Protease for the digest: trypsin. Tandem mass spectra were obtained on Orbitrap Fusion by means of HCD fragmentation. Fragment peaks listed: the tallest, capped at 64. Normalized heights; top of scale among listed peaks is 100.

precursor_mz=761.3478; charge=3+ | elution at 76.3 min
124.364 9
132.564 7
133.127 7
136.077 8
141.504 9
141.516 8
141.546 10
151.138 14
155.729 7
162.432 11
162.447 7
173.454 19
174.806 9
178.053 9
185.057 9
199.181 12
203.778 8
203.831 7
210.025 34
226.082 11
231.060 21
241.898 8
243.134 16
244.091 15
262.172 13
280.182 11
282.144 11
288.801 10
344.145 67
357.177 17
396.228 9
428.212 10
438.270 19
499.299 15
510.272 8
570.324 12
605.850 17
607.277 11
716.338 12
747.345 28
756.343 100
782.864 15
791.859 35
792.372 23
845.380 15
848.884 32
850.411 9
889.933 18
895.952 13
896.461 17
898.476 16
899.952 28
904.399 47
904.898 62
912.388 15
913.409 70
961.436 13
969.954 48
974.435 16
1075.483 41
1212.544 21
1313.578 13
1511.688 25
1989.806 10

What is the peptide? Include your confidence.
DDIIENAPTTHTEEYSGEEK(+4)
Match confidence: near certain, 99%
Competing matches: nothing close

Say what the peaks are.
133.127 (y1-H2O), 136.077 (immonium Y), 151.138 (y1), 226.082 (EN-H2O internal), 231.060 (b2), 243.134 (IE internal), 244.091 (EN internal), 262.172 (y2-H2O), 280.182 (y2), 344.145 (b3), 357.177 (IEN internal), 428.212 (IENA internal), 716.338 (y6), 747.345 (y13-H2O^2+), 756.343 (y13^2+), 782.864 (y14-H2O^2+), 791.859 (y14^2+), 845.380 (y7), 848.884 (y15^2+), 904.399 (y16-H2O^2+), 904.898 (y16-NH3^2+), 913.409 (y16^2+), 961.436 (y17-NH3^2+), 969.954 (y17^2+), 974.435 (y8), 1075.483 (y9), 1212.544 (y10), 1313.578 (y11), 1511.688 (y13)

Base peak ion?
You are looking at y13^2+ at m/z 756.343, which corresponds to the last 13 residues (PTTHTEEYSGEEK), charge 2+.

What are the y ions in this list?
y1, y2, y6, y7, y8, y9, y10, y11, y13, y14, y15, y16 and y17.